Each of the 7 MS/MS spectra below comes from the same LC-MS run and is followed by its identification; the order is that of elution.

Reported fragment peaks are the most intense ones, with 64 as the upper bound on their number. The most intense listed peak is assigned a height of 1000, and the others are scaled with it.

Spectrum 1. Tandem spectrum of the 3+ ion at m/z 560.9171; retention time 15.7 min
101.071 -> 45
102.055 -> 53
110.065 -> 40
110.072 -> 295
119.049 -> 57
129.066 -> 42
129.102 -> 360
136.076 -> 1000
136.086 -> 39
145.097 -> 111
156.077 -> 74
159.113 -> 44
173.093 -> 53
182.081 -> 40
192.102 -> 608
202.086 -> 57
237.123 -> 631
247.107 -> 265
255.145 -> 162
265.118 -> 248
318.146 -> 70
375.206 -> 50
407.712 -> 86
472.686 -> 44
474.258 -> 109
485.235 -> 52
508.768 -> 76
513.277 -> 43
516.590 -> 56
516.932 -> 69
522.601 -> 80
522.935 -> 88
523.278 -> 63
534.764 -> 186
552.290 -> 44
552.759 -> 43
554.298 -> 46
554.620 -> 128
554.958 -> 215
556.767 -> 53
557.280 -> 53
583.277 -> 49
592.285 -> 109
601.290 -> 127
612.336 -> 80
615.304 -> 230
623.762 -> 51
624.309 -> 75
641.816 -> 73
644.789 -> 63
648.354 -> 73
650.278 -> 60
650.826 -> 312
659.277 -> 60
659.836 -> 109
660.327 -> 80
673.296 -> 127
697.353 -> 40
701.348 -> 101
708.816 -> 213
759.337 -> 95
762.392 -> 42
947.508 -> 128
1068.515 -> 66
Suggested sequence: YTAGSSS[Phospho]PTHAKSAHV
Confidence: 0.95
PTMs: phosphorylation on S7; Elemental formula: C68H106N21O27P; Error: -0.6 ppm; Organism: Homo sapiens; Observed mass: 1679.729 Da
Labelled peaks:
101.071 -> 45 = AG-CO internal
102.055 -> 53 = none
110.065 -> 40 = none
110.072 -> 295 = imm H
119.049 -> 57 = none
129.066 -> 42 = AG internal
129.102 -> 360 = none
136.076 -> 1000 = imm Y
136.086 -> 39 = none
145.097 -> 111 = TA-CO internal
156.077 -> 74 = none
159.113 -> 44 = none
173.093 -> 53 = TA internal
182.081 -> 40 = none
192.102 -> 608 = none
202.086 -> 57 = none
237.123 -> 631 = a2
247.107 -> 265 = b2-H2O
255.145 -> 162 = y2
265.118 -> 248 = b2
318.146 -> 70 = b3-H2O
375.206 -> 50 = y7²⁺
407.712 -> 86 = none
472.686 -> 44 = none
474.258 -> 109 = y9²⁺
485.235 -> 52 = none
508.768 -> 76 = y10-H3PO4²⁺
513.277 -> 43 = none
516.590 -> 56 = none
516.932 -> 69 = none
522.601 -> 80 = none
522.935 -> 88 = none
523.278 -> 63 = none
534.764 -> 186 = none
552.290 -> 44 = y11-H3PO4²⁺
552.759 -> 43 = none
554.298 -> 46 = none
554.620 -> 128 = none
554.958 -> 215 = none
556.767 -> 53 = none
557.280 -> 53 = none
583.277 -> 49 = none
592.285 -> 109 = none
601.290 -> 127 = none
612.336 -> 80 = y6
615.304 -> 230 = none
623.762 -> 51 = none
624.309 -> 75 = y13-H3PO4²⁺
641.816 -> 73 = none
644.789 -> 63 = y12²⁺
648.354 -> 73 = none
650.278 -> 60 = none
650.826 -> 312 = none
659.277 -> 60 = none
659.836 -> 109 = y14-H3PO4²⁺
660.327 -> 80 = none
673.296 -> 127 = y13²⁺
697.353 -> 40 = none
701.348 -> 101 = none
708.816 -> 213 = y14²⁺
759.337 -> 95 = y15²⁺
762.392 -> 42 = none
947.508 -> 128 = y9
1068.515 -> 66 = none

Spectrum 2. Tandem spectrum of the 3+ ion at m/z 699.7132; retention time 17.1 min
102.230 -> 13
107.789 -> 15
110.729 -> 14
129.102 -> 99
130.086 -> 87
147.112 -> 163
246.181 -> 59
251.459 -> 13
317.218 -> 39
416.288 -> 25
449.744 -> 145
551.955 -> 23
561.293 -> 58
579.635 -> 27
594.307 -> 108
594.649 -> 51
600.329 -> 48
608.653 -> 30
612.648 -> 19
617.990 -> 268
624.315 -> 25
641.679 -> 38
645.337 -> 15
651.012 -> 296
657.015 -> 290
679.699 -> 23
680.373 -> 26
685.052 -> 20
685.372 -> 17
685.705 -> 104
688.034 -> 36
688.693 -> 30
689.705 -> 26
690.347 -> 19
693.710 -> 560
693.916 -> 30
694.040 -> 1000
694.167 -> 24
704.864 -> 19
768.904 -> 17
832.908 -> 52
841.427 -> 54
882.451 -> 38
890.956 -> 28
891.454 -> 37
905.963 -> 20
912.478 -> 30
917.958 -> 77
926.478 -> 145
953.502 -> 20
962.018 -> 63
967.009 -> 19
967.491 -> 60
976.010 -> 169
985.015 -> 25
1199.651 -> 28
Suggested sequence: SNVVRARDNARANQEVAVK
Confidence: 0.90
PTMs: none; Elemental formula: C85H149N33O29; Error: -1.0 ppm; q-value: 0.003; Organism: Homo sapiens; Observed mass: 2096.118 Da
Labelled peaks:
102.230 -> 13 = none
107.789 -> 15 = none
110.729 -> 14 = none
129.102 -> 99 = y1-H2O
130.086 -> 87 = y1-NH3
147.112 -> 163 = y1
246.181 -> 59 = y2
251.459 -> 13 = none
317.218 -> 39 = y3
416.288 -> 25 = y4
449.744 -> 145 = b8²⁺
551.955 -> 23 = none
561.293 -> 58 = none
579.635 -> 27 = none
594.307 -> 108 = none
594.649 -> 51 = none
600.329 -> 48 = y11²⁺
608.653 -> 30 = none
612.648 -> 19 = none
617.990 -> 268 = none
624.315 -> 25 = none
641.679 -> 38 = none
645.337 -> 15 = none
651.012 -> 296 = none
657.015 -> 290 = none
679.699 -> 23 = none
680.373 -> 26 = none
685.052 -> 20 = none
685.372 -> 17 = none
685.705 -> 104 = none
688.034 -> 36 = none
688.693 -> 30 = none
689.705 -> 26 = none
690.347 -> 19 = none
693.710 -> 560 = precursor-H2O³⁺
693.916 -> 30 = none
694.040 -> 1000 = precursor-NH3³⁺
694.167 -> 24 = none
704.864 -> 19 = none
768.904 -> 17 = none
832.908 -> 52 = b15-NH3²⁺
841.427 -> 54 = b15²⁺
882.451 -> 38 = b16-NH3²⁺
890.956 -> 28 = b16²⁺
891.454 -> 37 = b16²⁺+i
905.963 -> 20 = none
912.478 -> 30 = none
917.958 -> 77 = b17-NH3²⁺
926.478 -> 145 = b17²⁺
953.502 -> 20 = none
962.018 -> 63 = none
967.009 -> 19 = b18-H2O²⁺
967.491 -> 60 = b18-NH3²⁺
976.010 -> 169 = b18²⁺
985.015 -> 25 = none
1199.651 -> 28 = y11

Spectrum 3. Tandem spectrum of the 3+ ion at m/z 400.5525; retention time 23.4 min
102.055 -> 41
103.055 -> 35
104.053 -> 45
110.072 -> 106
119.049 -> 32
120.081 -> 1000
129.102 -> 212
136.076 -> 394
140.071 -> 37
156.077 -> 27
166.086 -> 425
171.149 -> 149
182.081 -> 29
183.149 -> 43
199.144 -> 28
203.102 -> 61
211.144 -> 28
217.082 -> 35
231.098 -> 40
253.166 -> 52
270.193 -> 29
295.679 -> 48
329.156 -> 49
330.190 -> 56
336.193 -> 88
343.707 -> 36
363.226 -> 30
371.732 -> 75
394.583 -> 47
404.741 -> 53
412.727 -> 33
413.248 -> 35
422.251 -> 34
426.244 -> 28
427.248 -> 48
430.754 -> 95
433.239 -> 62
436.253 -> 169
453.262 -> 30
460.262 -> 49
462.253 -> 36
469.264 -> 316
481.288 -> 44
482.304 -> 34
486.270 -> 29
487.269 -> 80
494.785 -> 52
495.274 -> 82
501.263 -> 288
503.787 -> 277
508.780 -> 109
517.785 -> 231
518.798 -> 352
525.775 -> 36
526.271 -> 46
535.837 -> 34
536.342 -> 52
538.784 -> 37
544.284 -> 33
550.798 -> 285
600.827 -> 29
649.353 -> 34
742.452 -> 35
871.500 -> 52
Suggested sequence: IRKKTDEYF
Confidence: 0.98
PTMs: none; Elemental formula: C55H86N14O16; Error: +0.9 ppm; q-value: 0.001; Organism: Homo sapiens; Observed mass: 1198.636 Da
Labelled peaks:
102.055 -> 41 = imm E
103.055 -> 35 = none
104.053 -> 45 = none
110.072 -> 106 = none
119.049 -> 32 = none
120.081 -> 1000 = imm F
129.102 -> 212 = none
136.076 -> 394 = imm Y
140.071 -> 37 = none
156.077 -> 27 = none
166.086 -> 425 = y1
171.149 -> 149 = none
182.081 -> 29 = none
183.149 -> 43 = none
199.144 -> 28 = none
203.102 -> 61 = none
211.144 -> 28 = none
217.082 -> 35 = TD internal
231.098 -> 40 = none
253.166 -> 52 = b2-NH3
270.193 -> 29 = b2
295.679 -> 48 = none
329.156 -> 49 = none
330.190 -> 56 = none
336.193 -> 88 = none
343.707 -> 36 = none
363.226 -> 30 = none
371.732 -> 75 = b6²⁺
394.583 -> 47 = none
404.741 -> 53 = none
412.727 -> 33 = none
413.248 -> 35 = none
422.251 -> 34 = none
426.244 -> 28 = none
427.248 -> 48 = b7-H2O²⁺
430.754 -> 95 = none
433.239 -> 62 = none
436.253 -> 169 = b7²⁺
453.262 -> 30 = none
460.262 -> 49 = none
462.253 -> 36 = none
469.264 -> 316 = none
481.288 -> 44 = none
482.304 -> 34 = none
486.270 -> 29 = none
487.269 -> 80 = none
494.785 -> 52 = none
495.274 -> 82 = none
501.263 -> 288 = none
503.787 -> 277 = none
508.780 -> 109 = b8-H2O²⁺
517.785 -> 231 = b8²⁺
518.798 -> 352 = none
525.775 -> 36 = none
526.271 -> 46 = none
535.837 -> 34 = none
536.342 -> 52 = none
538.784 -> 37 = none
544.284 -> 33 = none
550.798 -> 285 = none
600.827 -> 29 = none
649.353 -> 34 = none
742.452 -> 35 = b6
871.500 -> 52 = b7

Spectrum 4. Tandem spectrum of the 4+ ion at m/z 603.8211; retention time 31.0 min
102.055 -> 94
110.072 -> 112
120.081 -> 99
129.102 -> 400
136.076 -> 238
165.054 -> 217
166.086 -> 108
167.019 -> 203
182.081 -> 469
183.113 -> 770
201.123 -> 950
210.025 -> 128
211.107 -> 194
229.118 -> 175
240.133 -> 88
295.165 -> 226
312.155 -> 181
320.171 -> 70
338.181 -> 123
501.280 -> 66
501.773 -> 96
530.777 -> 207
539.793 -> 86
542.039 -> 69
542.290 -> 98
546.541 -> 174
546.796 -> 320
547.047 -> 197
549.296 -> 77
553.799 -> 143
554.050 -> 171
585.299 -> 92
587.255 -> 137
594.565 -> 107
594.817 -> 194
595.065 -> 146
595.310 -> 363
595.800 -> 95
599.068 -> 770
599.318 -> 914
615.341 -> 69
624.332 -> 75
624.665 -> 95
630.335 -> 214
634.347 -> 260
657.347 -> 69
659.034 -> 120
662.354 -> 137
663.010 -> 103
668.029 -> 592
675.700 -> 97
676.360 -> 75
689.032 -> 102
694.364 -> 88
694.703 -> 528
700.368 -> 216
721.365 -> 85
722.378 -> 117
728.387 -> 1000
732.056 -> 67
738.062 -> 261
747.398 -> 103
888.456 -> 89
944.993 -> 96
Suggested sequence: EVTGSQRSKEKEMEKQKLLY isolated at M+1
Confidence: 0.90
PTMs: none; Elemental formula: C103H175N29O35S; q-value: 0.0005; Organism: Homo sapiens; Observed mass: 2411.255 Da (M+1 peak)
Labelled peaks:
102.055 -> 94 = a1
110.072 -> 112 = none
120.081 -> 99 = none
129.102 -> 400 = none
136.076 -> 238 = imm Y
165.054 -> 217 = none
166.086 -> 108 = none
167.019 -> 203 = none
182.081 -> 469 = y1
183.113 -> 770 = none
201.123 -> 950 = a2
210.025 -> 128 = none
211.107 -> 194 = b2-H2O
229.118 -> 175 = b2
240.133 -> 88 = none
295.165 -> 226 = y2
312.155 -> 181 = b3-H2O
320.171 -> 70 = none
338.181 -> 123 = none
501.280 -> 66 = RSKE internal
501.773 -> 96 = none
530.777 -> 207 = none
539.793 -> 86 = none
542.039 -> 69 = none
542.290 -> 98 = none
546.541 -> 174 = y18⁴⁺
546.796 -> 320 = y18⁴⁺+i
547.047 -> 197 = y18⁴⁺+2i
549.296 -> 77 = none
553.799 -> 143 = none
554.050 -> 171 = none
585.299 -> 92 = none
587.255 -> 137 = none
594.565 -> 107 = none
594.817 -> 194 = none
595.065 -> 146 = none
595.310 -> 363 = none
595.800 -> 95 = none
599.068 -> 770 = precursor-H2O⁴⁺
599.318 -> 914 = precursor-NH3⁴⁺
615.341 -> 69 = none
624.332 -> 75 = none
624.665 -> 95 = none
630.335 -> 214 = none
634.347 -> 260 = none
657.347 -> 69 = none
659.034 -> 120 = none
662.354 -> 137 = none
663.010 -> 103 = none
668.029 -> 592 = none
675.700 -> 97 = y16³⁺
676.360 -> 75 = none
689.032 -> 102 = none
694.364 -> 88 = none
694.703 -> 528 = y17³⁺
700.368 -> 216 = none
721.365 -> 85 = none
722.378 -> 117 = none
728.387 -> 1000 = y18³⁺
732.056 -> 67 = none
738.062 -> 261 = none
747.398 -> 103 = none
888.456 -> 89 = none
944.993 -> 96 = none

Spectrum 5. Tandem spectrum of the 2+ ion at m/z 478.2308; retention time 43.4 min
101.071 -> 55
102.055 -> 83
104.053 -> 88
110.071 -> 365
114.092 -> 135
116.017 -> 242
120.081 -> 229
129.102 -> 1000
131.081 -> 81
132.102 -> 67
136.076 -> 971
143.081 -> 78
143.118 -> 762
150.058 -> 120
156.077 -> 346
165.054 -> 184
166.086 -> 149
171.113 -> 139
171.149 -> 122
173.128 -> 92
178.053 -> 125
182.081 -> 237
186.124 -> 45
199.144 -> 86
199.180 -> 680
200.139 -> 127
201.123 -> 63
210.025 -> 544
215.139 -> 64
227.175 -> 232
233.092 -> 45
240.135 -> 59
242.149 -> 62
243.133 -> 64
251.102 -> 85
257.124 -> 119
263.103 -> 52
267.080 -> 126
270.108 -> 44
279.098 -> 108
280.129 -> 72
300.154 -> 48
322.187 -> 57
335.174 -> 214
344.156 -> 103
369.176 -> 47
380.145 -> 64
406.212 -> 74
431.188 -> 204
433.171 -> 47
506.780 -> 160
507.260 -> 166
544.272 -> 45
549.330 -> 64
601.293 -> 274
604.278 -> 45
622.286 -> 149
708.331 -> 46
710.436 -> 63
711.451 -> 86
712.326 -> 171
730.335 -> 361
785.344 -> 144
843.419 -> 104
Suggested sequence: GIYDTAKGM
Confidence: 0.98
PTMs: none; Elemental formula: C41H66N10O14S; Error: -1.1 ppm; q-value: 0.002; Organism: Homo sapiens; Observed mass: 954.447 Da
Labelled peaks:
101.071 -> 55 = none
102.055 -> 83 = none
104.053 -> 88 = imm M
110.071 -> 365 = none
114.092 -> 135 = none
116.017 -> 242 = none
120.081 -> 229 = none
129.102 -> 1000 = none
131.081 -> 81 = none
132.102 -> 67 = none
136.076 -> 971 = imm Y
143.081 -> 78 = none
143.118 -> 762 = a2
150.058 -> 120 = y1
156.077 -> 346 = none
165.054 -> 184 = none
166.086 -> 149 = none
171.113 -> 139 = b2
171.149 -> 122 = none
173.128 -> 92 = none
178.053 -> 125 = none
182.081 -> 237 = none
186.124 -> 45 = none
199.144 -> 86 = none
199.180 -> 680 = none
200.139 -> 127 = none
201.123 -> 63 = none
210.025 -> 544 = none
215.139 -> 64 = none
227.175 -> 232 = none
233.092 -> 45 = none
240.135 -> 59 = none
242.149 -> 62 = none
243.133 -> 64 = none
251.102 -> 85 = none
257.124 -> 119 = none
263.103 -> 52 = none
267.080 -> 126 = none
270.108 -> 44 = none
279.098 -> 108 = none
280.129 -> 72 = none
300.154 -> 48 = none
322.187 -> 57 = none
335.174 -> 214 = y3
344.156 -> 103 = none
369.176 -> 47 = none
380.145 -> 64 = YDT internal
406.212 -> 74 = y4
431.188 -> 204 = b4-H2O
433.171 -> 47 = none
506.780 -> 160 = none
507.260 -> 166 = y5
544.272 -> 45 = none
549.330 -> 64 = none
601.293 -> 274 = none
604.278 -> 45 = y6-H2O
622.286 -> 149 = y6
708.331 -> 46 = none
710.436 -> 63 = none
711.451 -> 86 = none
712.326 -> 171 = none
730.335 -> 361 = none
785.344 -> 144 = y7
843.419 -> 104 = none

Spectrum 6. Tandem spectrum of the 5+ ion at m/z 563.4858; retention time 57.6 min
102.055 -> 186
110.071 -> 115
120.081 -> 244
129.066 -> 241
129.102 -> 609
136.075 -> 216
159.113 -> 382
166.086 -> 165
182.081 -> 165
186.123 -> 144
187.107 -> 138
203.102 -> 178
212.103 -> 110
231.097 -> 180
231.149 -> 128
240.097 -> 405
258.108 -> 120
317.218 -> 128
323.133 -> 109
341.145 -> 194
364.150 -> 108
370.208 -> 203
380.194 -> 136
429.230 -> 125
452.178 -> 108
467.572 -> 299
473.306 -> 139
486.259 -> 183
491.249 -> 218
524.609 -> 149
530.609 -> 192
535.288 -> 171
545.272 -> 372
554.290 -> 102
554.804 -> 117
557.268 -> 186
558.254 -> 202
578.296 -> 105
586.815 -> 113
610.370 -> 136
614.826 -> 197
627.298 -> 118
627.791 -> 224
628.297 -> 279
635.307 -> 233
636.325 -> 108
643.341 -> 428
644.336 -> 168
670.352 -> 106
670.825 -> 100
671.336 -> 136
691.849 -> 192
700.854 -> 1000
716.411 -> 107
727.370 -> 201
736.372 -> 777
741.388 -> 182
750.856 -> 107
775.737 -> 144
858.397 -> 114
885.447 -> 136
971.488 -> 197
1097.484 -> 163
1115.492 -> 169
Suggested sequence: EQTEAAAREEILAN[Deamidated]GGSLSHHHGVGKL isolated at M+1
Confidence: 0.90
PTMs: deamidation on N14; Elemental formula: C118H190N38O42; Organism: Homo sapiens; Observed mass: 2812.393 Da (M+1 peak)
Labelled peaks:
102.055 -> 186 = a1
110.071 -> 115 = imm H
120.081 -> 244 = none
129.066 -> 241 = none
129.102 -> 609 = none
136.075 -> 216 = none
159.113 -> 382 = y3²⁺
166.086 -> 165 = none
182.081 -> 165 = none
186.123 -> 144 = GK internal
187.107 -> 138 = none
203.102 -> 178 = TE-CO internal
212.103 -> 110 = none
231.097 -> 180 = TE internal
231.149 -> 128 = none
240.097 -> 405 = b2-H2O
258.108 -> 120 = b2
317.218 -> 128 = y3
323.133 -> 109 = none
341.145 -> 194 = b3-H2O
364.150 -> 108 = none
370.208 -> 203 = none
380.194 -> 136 = none
429.230 -> 125 = y13³⁺
452.178 -> 108 = none
467.572 -> 299 = y14³⁺
473.306 -> 139 = y5
486.259 -> 183 = y9²⁺
491.249 -> 218 = y15³⁺
524.609 -> 149 = none
530.609 -> 192 = none
535.288 -> 171 = none
545.272 -> 372 = none
554.290 -> 102 = none
554.804 -> 117 = none
557.268 -> 186 = none
558.254 -> 202 = b10²⁺
578.296 -> 105 = none
586.815 -> 113 = none
610.370 -> 136 = y6
614.826 -> 197 = y12²⁺
627.298 -> 118 = none
627.791 -> 224 = none
628.297 -> 279 = none
635.307 -> 233 = none
636.325 -> 108 = none
643.341 -> 428 = y13²⁺
644.336 -> 168 = none
670.352 -> 106 = none
670.825 -> 100 = none
671.336 -> 136 = b12²⁺
691.849 -> 192 = y14-H2O²⁺
700.854 -> 1000 = y14²⁺
716.411 -> 107 = none
727.370 -> 201 = y15-H2O²⁺
736.372 -> 777 = y15²⁺
741.388 -> 182 = none
750.856 -> 107 = none
775.737 -> 144 = y23³⁺
858.397 -> 114 = none
885.447 -> 136 = none
971.488 -> 197 = none
1097.484 -> 163 = b10-H2O
1115.492 -> 169 = b10

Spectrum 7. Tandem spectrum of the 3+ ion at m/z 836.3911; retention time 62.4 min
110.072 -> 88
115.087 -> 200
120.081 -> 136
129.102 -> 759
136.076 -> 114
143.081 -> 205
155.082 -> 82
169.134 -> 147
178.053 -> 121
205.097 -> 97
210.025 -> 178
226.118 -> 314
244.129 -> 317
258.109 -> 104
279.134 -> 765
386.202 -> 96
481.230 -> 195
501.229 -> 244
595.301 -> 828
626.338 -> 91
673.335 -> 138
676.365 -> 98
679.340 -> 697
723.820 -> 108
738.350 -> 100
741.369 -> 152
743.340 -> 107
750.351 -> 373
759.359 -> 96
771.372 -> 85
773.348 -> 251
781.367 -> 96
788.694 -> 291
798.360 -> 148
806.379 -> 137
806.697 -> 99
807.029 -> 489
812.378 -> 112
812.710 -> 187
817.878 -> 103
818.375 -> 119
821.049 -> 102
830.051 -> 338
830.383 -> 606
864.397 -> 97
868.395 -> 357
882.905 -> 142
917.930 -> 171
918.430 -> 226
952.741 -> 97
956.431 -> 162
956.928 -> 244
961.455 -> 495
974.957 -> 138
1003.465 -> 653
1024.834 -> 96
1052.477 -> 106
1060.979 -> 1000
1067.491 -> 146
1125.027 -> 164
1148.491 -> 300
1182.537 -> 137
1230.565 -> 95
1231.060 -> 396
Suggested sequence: AADKDGNVTC[Carbamidomethyl]EREVPGPDC[Carbamidomethyl]RFL isolated at M+1
Confidence: 0.99
PTMs: carbamidomethylation on C10 and carbamidomethylation on C19; Elemental formula: C103H164N32O37S2; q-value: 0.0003; Organism: Homo sapiens; Observed mass: 2506.151 Da (M+1 peak)
Labelled peaks:
110.072 -> 88 = none
115.087 -> 200 = a2
120.081 -> 136 = imm F
129.102 -> 759 = none
136.076 -> 114 = none
143.081 -> 205 = b2
155.082 -> 82 = PG internal
169.134 -> 147 = none
178.053 -> 121 = none
205.097 -> 97 = none
210.025 -> 178 = none
226.118 -> 314 = none
244.129 -> 317 = DK internal
258.109 -> 104 = b3
279.134 -> 765 = none
386.202 -> 96 = b4
481.230 -> 195 = y8²⁺
501.229 -> 244 = b5
595.301 -> 828 = y4
626.338 -> 91 = none
673.335 -> 138 = y11²⁺
676.365 -> 98 = none
679.340 -> 697 = none
723.820 -> 108 = b13²⁺
738.350 -> 100 = none
741.369 -> 152 = none
743.340 -> 107 = none
750.351 -> 373 = y19³⁺
759.359 -> 96 = none
771.372 -> 85 = b8
773.348 -> 251 = b14²⁺
781.367 -> 96 = none
788.694 -> 291 = y20³⁺
798.360 -> 148 = none
806.379 -> 137 = none
806.697 -> 99 = none
807.029 -> 489 = none
812.378 -> 112 = y21³⁺
812.710 -> 187 = y21³⁺+i
817.878 -> 103 = y13²⁺
818.375 -> 119 = y13²⁺+i
821.049 -> 102 = none
830.051 -> 338 = precursor-H2O³⁺
830.383 -> 606 = precursor-NH3³⁺
864.397 -> 97 = y7
868.395 -> 357 = y14²⁺
882.905 -> 142 = none
917.930 -> 171 = y15²⁺
918.430 -> 226 = y15²⁺+i
952.741 -> 97 = none
956.431 -> 162 = b18²⁺
956.928 -> 244 = b18²⁺+i
961.455 -> 495 = y8
974.957 -> 138 = y16²⁺
1003.465 -> 653 = y17²⁺
1024.834 -> 96 = none
1052.477 -> 106 = y18-NH3²⁺
1060.979 -> 1000 = y18²⁺
1067.491 -> 146 = none
1125.027 -> 164 = y19²⁺
1148.491 -> 300 = none
1182.537 -> 137 = y20²⁺
1230.565 -> 95 = none
1231.060 -> 396 = none

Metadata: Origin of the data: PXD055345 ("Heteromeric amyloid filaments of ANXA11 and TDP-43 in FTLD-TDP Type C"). Sample species: Homo sapiens. Sarkosyl-insoluble filaments were extracted from cortex of individuals with FTLD-TDP Type C and analysed by chymotryptic peptide mass spectrometry. The aim was to identify the proteins that make up the filaments, including ANXA11 together with TDP-43. Runs are STAGE-tip peptide fractions from two individuals. Recorded for this sample: material: prefrontal cortex, sarkosyl-insoluble filament extract; clinical group: FTLD-TDP type C; extract: sarkosyl-insoluble, chymotrypsin digest; fraction: 2. Digest: chymotrypsin. Setup: Q Exactive Plus, HCD.